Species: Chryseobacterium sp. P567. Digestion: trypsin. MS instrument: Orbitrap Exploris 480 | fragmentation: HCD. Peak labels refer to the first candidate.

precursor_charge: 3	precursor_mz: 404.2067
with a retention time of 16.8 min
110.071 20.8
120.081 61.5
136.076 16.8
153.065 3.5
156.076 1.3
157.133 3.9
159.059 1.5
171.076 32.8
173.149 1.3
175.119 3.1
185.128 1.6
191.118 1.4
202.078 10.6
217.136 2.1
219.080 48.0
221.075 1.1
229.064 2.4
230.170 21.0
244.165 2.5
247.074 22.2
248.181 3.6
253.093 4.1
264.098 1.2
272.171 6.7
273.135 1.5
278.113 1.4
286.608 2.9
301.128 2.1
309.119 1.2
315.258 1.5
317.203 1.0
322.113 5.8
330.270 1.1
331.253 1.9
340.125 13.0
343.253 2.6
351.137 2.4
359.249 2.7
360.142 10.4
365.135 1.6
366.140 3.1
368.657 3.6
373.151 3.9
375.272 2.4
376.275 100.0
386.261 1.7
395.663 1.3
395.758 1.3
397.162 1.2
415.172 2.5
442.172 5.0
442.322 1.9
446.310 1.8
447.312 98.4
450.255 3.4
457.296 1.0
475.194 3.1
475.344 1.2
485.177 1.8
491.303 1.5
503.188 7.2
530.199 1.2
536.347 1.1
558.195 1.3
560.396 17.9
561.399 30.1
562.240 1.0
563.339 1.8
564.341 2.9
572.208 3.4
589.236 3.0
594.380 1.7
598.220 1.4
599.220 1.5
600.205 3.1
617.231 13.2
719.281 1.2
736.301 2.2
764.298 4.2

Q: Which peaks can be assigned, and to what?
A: 376.275 (y1 +K(+229.16)), 447.312 (y2 +A), 594.380 (y3 +F), 340.125 (b3 +SDH), 503.188 (b4 +Y), 617.231 (b5 +N), 309.119 (b5++), 764.298 (b6 +F), 359.249 (y1-NH3), 322.113 (b3-H2O), 485.177 (b4-H2O), 599.220 (b5-H2O), 600.205 (b5-NH3), 475.194 (a4), 589.236 (a5), 736.301 (a6), 253.093 (internal DH), 273.135 (internal HY-CO), 278.113 (internal YN), 301.128 (internal HY), 415.172 (internal HYN), 530.199 (internal DHYN), 562.240 (internal HYNF), 110.071 (Imm-H), 120.081 (Imm-F), 136.076 (Imm-Y), 230.170 (cleaved tag)

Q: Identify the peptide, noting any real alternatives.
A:
- SDHYNFAK(+229.16) (98%)